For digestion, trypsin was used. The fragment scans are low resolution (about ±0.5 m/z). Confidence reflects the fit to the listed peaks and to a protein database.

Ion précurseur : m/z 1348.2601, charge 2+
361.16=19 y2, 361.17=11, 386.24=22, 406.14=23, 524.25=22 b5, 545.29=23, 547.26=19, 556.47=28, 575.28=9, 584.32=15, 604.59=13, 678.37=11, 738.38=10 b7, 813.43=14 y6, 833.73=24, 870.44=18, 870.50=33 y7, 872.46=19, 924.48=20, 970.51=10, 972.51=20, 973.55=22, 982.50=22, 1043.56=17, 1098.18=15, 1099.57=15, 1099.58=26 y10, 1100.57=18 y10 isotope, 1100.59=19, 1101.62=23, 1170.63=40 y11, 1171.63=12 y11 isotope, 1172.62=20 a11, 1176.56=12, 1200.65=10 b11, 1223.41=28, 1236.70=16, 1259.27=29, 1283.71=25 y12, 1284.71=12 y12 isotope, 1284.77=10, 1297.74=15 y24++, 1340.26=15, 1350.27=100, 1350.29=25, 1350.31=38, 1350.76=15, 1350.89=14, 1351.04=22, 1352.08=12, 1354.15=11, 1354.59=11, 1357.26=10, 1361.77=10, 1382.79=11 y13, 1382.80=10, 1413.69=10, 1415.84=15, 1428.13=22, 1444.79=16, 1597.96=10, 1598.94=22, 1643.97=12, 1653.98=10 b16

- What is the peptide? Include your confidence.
  TPDPITLTTFLLVLAGATGPIELWR
ID confidence: very strong, 99%

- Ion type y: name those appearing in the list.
  y2, y6, y7, y10, y11, y12, y13 and y24.

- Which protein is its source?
  Chloroplast light-harvesting complex I protein (Lhca9, A8HPE0), residues 46 to 70.

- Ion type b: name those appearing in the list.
  b5, b7, b11 and b16.